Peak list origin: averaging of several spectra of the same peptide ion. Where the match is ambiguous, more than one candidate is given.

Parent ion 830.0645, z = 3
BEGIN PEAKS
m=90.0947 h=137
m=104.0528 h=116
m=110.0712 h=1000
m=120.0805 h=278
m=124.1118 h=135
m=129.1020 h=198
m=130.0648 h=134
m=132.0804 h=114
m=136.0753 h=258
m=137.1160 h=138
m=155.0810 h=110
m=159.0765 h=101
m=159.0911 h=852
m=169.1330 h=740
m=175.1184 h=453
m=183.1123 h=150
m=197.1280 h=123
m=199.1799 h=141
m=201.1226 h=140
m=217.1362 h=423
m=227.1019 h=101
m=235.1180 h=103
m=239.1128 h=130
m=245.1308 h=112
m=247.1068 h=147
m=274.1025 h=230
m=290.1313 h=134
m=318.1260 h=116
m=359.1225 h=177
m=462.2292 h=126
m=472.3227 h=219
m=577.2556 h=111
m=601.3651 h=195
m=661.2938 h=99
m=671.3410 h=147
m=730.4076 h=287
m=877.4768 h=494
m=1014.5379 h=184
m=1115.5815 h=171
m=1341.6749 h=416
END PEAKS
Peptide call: IMWVM(+57.02)YEHPETHFEELALR (0.60); IMWVMYEH(+57.02)PETHFEELALR (0.25); IMWVMYE(+57.02)HPETHFEELALR (0.05)
Too few site-determining ions to place the modification firmly.
Organism: Escherichia coli
Annotated peaks, assuming the first: 175.1184 is y1, 472.3227 is y4, 601.3651 is y5, 730.4076 is y6, 877.4768 is y7, 1014.5379 is y8, 1115.5815 is y9, 1341.6749 is y11, 671.3410 is y11²⁺, 245.1308 is b2, 217.1362 is a2, 227.1019 is int. PE, 235.1180 is int. HP, 239.1128 is int. TH, 290.1313 is int. MW-CO, 318.1260 is int. MW, 104.0528 is immonium M, 110.0712 is immonium H, 120.0805 is immonium F, 136.0753 is immonium Y, 159.0911 is immonium W

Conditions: Sample from Escherichia coli. Fragment ions were generated by HCD.